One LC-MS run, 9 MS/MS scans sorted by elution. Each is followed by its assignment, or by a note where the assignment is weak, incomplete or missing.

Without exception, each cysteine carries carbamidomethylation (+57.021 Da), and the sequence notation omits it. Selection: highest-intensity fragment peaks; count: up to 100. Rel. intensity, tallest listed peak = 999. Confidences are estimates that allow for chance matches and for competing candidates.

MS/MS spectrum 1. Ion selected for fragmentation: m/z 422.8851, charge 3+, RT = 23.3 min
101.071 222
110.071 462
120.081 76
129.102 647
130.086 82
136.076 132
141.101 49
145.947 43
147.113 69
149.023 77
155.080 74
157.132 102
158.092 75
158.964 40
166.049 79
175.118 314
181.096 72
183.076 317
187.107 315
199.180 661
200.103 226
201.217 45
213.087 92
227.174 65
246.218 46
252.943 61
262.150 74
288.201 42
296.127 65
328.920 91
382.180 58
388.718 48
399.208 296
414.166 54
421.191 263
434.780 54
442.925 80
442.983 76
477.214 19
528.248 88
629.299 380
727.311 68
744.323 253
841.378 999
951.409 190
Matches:
#1 IIAQPDTEHSR: very high, 99%
Explained intensity: 59%
Matched peaks: Imm-Q at 101.071 | Imm-H at 110.071 | y1-NH3 at 158.092 | y1 at 175.118 | a2 at 199.180 | int AQ at 200.103 | int PD at 213.087 | b2 at 227.174 | y2 at 262.150 | y3-NH3 at 382.180 | y3 at 399.208 | y7++ at 421.191 | y4 at 528.248 | y5 at 629.299 | y6 at 744.323 | y7 at 841.378

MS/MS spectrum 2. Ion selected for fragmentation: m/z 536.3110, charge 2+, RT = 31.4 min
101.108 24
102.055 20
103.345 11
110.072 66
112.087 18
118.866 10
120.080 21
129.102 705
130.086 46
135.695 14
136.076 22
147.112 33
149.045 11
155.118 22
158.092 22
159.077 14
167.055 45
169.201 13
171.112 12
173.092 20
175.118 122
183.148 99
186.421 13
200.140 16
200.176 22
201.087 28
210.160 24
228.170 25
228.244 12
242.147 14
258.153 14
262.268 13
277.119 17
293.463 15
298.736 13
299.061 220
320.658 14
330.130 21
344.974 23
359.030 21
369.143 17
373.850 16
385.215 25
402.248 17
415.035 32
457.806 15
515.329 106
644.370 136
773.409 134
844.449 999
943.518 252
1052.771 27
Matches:
#1 KVAEELNIR: very high, 99%
Explained intensity: 55%
Matched peaks: a1 at 101.108 | Imm-E at 102.055 | Imm-R-NH3 at 112.087 | y1-NH3 at 158.092 | int VA at 171.112 | int AE-CO at 173.092 | y1 at 175.118 | a2 at 200.176 | int AE at 201.087 | b2-H2O at 210.160 | b2 at 228.170 | int AEE at 330.130 | y3-NH3 at 385.215 | y3 at 402.248 | y4 at 515.329 | y5 at 644.370 | y6 at 773.409 | y7 at 844.449 | y8 at 943.518

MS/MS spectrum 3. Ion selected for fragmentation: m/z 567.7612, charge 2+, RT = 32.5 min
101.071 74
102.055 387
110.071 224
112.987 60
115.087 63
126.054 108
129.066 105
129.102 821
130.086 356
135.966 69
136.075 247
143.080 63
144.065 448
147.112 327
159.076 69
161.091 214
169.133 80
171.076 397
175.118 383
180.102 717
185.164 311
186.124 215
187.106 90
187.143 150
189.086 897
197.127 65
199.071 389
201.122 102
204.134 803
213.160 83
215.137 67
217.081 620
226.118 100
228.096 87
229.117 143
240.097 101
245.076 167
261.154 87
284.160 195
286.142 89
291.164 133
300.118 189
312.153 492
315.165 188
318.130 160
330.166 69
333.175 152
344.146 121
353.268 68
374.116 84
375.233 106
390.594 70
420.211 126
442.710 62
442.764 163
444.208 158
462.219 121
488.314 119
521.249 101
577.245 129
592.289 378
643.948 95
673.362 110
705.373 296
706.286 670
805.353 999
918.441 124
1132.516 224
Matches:
#1 DTIVEDEEGK: very high, 99%
Explained intensity: 59%
Matched peaks: Imm-E at 102.055 | y1-H2O at 129.102 | y1-NH3 at 130.086 | y1 at 147.112 | int IV-CO at 185.164 | y2-H2O at 186.124 | y2-NH3 at 187.106 | int TI-CO at 187.143 | a2 at 189.086 | int TI-H2O at 197.127 | b2-H2O at 199.071 | int VE-CO at 201.122 | y2 at 204.134 | int IV at 213.160 | int TI at 215.137 | b2 at 217.081 | int VE at 229.117 | int ED at 245.076 | b3-H2O at 312.153 | y3-H2O at 315.165 | b3 at 330.166 | y3 at 333.175 | int VED at 344.146 | int EDE at 374.116 | y4-H2O at 444.208 | y4 at 462.219 | y5 at 577.245 | y6 at 706.286 | y7 at 805.353 | y8 at 918.441
Probable co-eluting peptide: TSELIATESGK, 2+, precursor 568.30. Ions: y3 at 291.164 | b3 at 318.130 | y4 at 420.211 | y6 at 592.289 | y7 at 705.373

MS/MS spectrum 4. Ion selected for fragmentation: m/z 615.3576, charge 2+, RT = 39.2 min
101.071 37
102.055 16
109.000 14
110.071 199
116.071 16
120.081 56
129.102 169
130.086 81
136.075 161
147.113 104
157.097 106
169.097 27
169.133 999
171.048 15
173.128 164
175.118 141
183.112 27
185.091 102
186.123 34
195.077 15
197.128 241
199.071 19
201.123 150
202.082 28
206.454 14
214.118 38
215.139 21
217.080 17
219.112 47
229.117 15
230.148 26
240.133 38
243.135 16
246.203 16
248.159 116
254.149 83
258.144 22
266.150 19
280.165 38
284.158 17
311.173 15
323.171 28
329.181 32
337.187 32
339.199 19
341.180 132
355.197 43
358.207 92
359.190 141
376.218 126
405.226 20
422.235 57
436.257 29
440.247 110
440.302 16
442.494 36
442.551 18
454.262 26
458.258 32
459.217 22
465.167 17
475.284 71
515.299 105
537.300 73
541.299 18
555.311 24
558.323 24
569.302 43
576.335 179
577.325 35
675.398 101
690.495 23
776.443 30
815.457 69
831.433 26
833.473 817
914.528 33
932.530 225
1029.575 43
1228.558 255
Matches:
#1 ISPVGTVTVQTK: very high, 99%
Explained intensity: 74%
Matched peaks: Imm-Q at 101.071 | y1-H2O at 129.102 | y1-NH3 at 130.086 | y1 at 147.113 | int VG at 157.097 | int PV-CO at 169.133 | a2 at 173.128 | b2-H2O at 183.112 | int SP at 185.091 | int PV at 197.128 | b2 at 201.123 | y2-H2O at 230.148 | int VGT-H2O at 240.133 | y2 at 248.159 | int PVG at 254.149 | int VGT at 258.144 | int SPV-H2O at 266.150 | b3-H2O at 280.165 | int SPV at 284.158 | int TVQ at 329.181 | int SPVG at 341.180 | int PVGT at 355.197 | y3-H2O at 358.207 | y3-NH3 at 359.190 | y3 at 376.218 | b5-H2O at 436.257 | b5 at 454.262 | y4-NH3 at 458.258 | y4 at 475.284 | y10++ at 515.299 | b6-H2O at 537.300 | b6 at 555.311 | y5-H2O at 558.323 | y5 at 576.335 | y6 at 675.398 | y7 at 776.443 | y8-H2O at 815.457 | y8 at 833.473 | y9-H2O at 914.528 | y9 at 932.530 | y10 at 1029.575

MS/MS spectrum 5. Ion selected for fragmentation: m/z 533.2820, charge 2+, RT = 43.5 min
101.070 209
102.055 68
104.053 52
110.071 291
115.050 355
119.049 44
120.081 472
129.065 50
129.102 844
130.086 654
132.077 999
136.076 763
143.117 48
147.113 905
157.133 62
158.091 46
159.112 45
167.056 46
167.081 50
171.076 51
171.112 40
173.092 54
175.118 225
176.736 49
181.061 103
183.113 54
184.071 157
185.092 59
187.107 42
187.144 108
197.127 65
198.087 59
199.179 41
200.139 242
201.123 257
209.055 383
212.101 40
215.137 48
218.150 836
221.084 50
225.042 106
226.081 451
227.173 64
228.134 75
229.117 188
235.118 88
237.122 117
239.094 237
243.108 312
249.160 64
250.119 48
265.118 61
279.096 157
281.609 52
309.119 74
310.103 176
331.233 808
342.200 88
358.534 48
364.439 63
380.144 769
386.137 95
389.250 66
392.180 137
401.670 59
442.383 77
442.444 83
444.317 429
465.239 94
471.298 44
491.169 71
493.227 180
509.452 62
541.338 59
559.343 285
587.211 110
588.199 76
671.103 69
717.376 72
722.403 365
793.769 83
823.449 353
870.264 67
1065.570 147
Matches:
#1 NQTYDILAK: very high, 99%
Explained intensity: 59%
Matched peaks: Imm-Q at 101.070 | y1-H2O at 129.102 | y1-NH3 at 130.086 | Imm-Y at 136.076 | y1 at 147.113 | int IL-CO at 199.179 | y2-H2O at 200.139 | y2-NH3 at 201.123 | y2 at 218.150 | b2-NH3 at 226.081 | int IL at 227.173 | int DI at 229.117 | int TY-CO at 237.122 | b2 at 243.108 | int TY at 265.118 | int YD at 279.096 | y3 at 331.233 | int DIL at 342.200 | int TYD at 380.144 | int YDI at 392.180 | y4 at 444.317 | int TYDI at 493.227 | y5-H2O at 541.338 | y5 at 559.343 | y6 at 722.403 | y7 at 823.449

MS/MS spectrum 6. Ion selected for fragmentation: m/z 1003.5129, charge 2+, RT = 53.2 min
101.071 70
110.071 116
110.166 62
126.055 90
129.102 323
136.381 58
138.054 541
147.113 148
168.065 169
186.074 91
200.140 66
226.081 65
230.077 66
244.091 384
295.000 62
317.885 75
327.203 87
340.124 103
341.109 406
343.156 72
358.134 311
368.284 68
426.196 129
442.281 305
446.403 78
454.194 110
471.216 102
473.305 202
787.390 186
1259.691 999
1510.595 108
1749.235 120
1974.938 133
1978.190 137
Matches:
#1 QDNLFEPPYSTLQPTKK: high, 90%
Explained intensity: 57%
Matched peaks: a1 at 101.071 | y1-H2O at 129.102 | y1 at 147.113 | b2-H2O at 226.081 | int DN at 230.077 | b2 at 244.091 | int PTK at 327.203 | b3-H2O at 340.124 | b3-NH3 at 341.109 | int DNL at 343.156 | b3 at 358.134 | b4-NH3 at 454.194 | b4 at 471.216 | y4 at 473.305 | y11 at 1259.691

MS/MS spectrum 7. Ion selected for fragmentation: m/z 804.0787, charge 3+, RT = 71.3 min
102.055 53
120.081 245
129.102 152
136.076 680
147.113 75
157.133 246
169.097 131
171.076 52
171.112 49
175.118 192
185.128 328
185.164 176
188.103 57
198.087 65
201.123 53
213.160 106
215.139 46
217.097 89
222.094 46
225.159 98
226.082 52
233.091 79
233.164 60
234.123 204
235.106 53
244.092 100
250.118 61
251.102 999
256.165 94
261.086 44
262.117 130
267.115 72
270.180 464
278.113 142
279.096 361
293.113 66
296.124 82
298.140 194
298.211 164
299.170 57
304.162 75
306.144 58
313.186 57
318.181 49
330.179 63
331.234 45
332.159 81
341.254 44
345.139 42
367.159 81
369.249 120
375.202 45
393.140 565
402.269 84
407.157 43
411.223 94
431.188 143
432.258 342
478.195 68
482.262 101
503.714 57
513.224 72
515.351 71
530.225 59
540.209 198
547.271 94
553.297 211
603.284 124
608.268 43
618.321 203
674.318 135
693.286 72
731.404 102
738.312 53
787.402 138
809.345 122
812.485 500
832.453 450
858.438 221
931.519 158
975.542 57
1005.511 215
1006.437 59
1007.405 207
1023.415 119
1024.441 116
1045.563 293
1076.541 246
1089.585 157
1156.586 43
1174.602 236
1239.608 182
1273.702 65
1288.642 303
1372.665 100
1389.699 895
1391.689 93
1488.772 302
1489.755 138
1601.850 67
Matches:
#1 DYNFIGVIVTNENVTLADKER: very high, 99%
Explained intensity: 60%
Matched peaks: Imm-E at 102.055 | Imm-F at 120.081 | Imm-Y at 136.076 | int LA-CO at 157.133 | int IG at 171.112 | y1 at 175.118 | int LA at 185.128 | int VI-CO at 185.164 | int VT at 201.123 | int VI at 213.160 | int TL at 215.139 | int NE-H2O at 226.082 | int NF-CO at 234.123 | int NE at 244.092 | int YN-CO at 250.118 | a2 at 251.102 | b2-H2O at 261.086 | int NF at 262.117 | int IGV at 270.180 | int YN at 278.113 | b2 at 279.096 | y2 at 304.162 | int FIG at 318.181 | int TNE at 345.139 | int GVIV at 369.249 | int NFI at 375.202 | b3 at 393.140 | y3 at 432.258 | b4 at 540.209 | y5 at 618.321 | b6-NH3 at 693.286 | y6 at 731.404 | y7 at 832.453 | y8 at 931.519 | y9 at 1045.563 | y10-H2O at 1156.586 | y10 at 1174.602 | y11 at 1288.642 | y12-NH3 at 1372.665 | y12 at 1389.699 | y13 at 1488.772 | y14 at 1601.850

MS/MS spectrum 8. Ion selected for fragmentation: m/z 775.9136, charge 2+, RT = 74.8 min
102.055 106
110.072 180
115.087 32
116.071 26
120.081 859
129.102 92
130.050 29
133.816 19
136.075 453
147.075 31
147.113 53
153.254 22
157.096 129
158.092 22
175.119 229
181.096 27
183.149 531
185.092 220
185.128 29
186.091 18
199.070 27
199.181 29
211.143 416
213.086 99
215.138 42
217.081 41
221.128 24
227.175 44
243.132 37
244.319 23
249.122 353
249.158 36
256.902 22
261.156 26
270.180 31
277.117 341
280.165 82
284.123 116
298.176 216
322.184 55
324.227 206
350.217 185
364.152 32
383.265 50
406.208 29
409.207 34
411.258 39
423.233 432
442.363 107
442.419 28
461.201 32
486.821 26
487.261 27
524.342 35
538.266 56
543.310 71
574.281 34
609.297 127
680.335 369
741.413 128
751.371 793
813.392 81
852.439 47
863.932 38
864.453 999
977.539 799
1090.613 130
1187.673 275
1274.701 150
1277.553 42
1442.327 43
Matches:
#1 FESPIILAAADTFR: very high, 99%
Explained intensity: 78%
Matched peaks: Imm-E at 102.055 | Imm-F at 120.081 | int SP-CO at 157.096 | y1-NH3 at 158.092 | y1 at 175.119 | int PI-CO at 183.149 | int SP at 185.092 | int LA at 185.128 | int ES-H2O at 199.070 | int II-CO at 199.181 | int PI at 211.143 | int ES at 217.081 | int II at 227.175 | a2 at 249.122 | b2 at 277.117 | int SPI-H2O at 280.165 | int SPI at 298.176 | y2 at 322.184 | int PII at 324.227 | b3 at 364.152 | y3-NH3 at 406.208 | int SPII at 411.258 | y3 at 423.233 | b4 at 461.201 | y4 at 538.266 | b5 at 574.281 | y5 at 609.297 | y6 at 680.335 | y7 at 751.371 | y8 at 864.453 | y9 at 977.539 | y10 at 1090.613 | y11 at 1187.673 | y12 at 1274.701

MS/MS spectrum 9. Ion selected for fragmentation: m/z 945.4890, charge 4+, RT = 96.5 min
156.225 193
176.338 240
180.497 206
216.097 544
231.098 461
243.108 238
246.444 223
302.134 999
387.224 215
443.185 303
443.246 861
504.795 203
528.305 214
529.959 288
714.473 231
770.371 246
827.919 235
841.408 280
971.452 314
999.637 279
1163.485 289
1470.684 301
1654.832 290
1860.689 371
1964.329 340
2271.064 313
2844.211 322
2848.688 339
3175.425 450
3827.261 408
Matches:
#1 TEALLEASQVIQNIASQTNLLAMNAAIEAAHAGETGK: low, 60%
Matched peaks: b2 at 231.098 | b3 at 302.134 | b5 at 528.305 | y8 at 770.371 | y17++ at 827.919 | y9 at 841.408 | y15 at 1470.684 | y17 at 1654.832

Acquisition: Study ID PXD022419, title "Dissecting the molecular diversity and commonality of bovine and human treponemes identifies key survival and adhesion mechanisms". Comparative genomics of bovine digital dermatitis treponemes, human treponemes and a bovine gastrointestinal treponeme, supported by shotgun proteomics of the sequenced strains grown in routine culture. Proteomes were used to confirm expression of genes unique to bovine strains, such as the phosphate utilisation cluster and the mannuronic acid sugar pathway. Sample conditions: material: cell pellet. enzyme=trypsin. What were the spectra measured on? Q Exactive.